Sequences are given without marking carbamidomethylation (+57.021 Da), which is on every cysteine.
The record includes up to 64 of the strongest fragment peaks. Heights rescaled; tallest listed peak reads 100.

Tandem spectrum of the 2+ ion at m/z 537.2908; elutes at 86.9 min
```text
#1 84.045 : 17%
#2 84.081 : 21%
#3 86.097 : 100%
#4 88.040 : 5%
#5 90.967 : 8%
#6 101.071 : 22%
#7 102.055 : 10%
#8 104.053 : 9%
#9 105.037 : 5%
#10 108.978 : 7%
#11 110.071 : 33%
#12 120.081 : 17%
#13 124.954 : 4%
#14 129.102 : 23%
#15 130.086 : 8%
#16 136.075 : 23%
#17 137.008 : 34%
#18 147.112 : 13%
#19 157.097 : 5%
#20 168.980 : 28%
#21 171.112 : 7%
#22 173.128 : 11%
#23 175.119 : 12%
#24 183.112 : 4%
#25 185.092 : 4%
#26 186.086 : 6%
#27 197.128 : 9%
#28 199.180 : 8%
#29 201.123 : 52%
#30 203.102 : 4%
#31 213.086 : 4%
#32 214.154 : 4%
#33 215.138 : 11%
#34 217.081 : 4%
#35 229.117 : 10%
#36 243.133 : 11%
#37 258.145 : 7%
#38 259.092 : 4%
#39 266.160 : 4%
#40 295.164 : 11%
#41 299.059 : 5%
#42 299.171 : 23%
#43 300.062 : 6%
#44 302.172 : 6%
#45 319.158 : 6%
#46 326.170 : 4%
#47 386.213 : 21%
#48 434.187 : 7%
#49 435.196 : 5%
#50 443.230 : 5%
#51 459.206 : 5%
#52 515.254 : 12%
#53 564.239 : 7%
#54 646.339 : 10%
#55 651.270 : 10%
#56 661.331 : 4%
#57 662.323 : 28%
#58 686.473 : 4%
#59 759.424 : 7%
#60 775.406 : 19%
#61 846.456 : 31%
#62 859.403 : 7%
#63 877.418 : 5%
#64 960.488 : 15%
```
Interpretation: IGQLFQ[Deamidated]GPGR - 99%
PTMs: deamidation on Q6 | Calculated monoisotopic mass: 1072.5665 Da | Error: +0.5 ppm | Bond coverage: 7 of 9 | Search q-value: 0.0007 | Observed mass: 1072.567 Da | Order not fixed by the main ion series: G7-G9
Peak annotations: 86.097 [L/I immonium] | 662.323 [y6] | 299.171 [b3] | 101.071 [Q immonium] | 386.213 [y4] | 775.406 [y7] | 120.081 [F immonium] | 84.045 [Q-NH3 immonium] | 960.488 [y9] | 515.254 [y5] | 175.119 [y1] | 171.112 [b2]

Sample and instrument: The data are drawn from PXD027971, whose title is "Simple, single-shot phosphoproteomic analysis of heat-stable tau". Organisms in this study: Macaca mulatta and Rattus norvegicus. Recorded for this sample: material: dorsolateral prefrontal cortex; time: 15.5 years of age; age group: young; extract: heat-stable fraction, total lysate (unenriched). Protein cleavage by trypsin. Instrument for these spectra: Q Exactive.